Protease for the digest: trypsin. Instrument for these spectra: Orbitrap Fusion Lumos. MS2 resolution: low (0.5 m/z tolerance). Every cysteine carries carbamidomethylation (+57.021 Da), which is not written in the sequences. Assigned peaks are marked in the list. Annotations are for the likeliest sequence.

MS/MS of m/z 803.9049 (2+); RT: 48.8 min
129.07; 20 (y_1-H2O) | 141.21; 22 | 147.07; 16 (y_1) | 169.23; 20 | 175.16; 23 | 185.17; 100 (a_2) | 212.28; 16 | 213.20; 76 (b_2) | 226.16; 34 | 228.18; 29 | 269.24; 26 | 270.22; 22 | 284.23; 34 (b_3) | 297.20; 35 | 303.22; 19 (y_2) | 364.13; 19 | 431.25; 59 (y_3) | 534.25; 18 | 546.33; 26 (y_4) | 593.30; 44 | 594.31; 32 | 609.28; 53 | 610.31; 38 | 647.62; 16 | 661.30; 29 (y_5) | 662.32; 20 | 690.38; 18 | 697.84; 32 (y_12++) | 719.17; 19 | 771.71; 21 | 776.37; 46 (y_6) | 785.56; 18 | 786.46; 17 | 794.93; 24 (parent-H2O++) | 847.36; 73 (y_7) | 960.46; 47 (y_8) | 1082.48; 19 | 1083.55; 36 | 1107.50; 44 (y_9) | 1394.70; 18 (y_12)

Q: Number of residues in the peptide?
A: Length: 14 residues.

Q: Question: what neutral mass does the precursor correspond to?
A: 1605.795 Da = 2 × (m/z − 1.00728).

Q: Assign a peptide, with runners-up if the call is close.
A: VIASEFLADDDQRK, confident, 99%

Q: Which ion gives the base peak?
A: For m/z 185.17, the assignment is a_2: the first 2 residues (VI), charge 1+, minus CO.

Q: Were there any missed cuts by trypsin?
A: 1, on the C-terminal side of R13.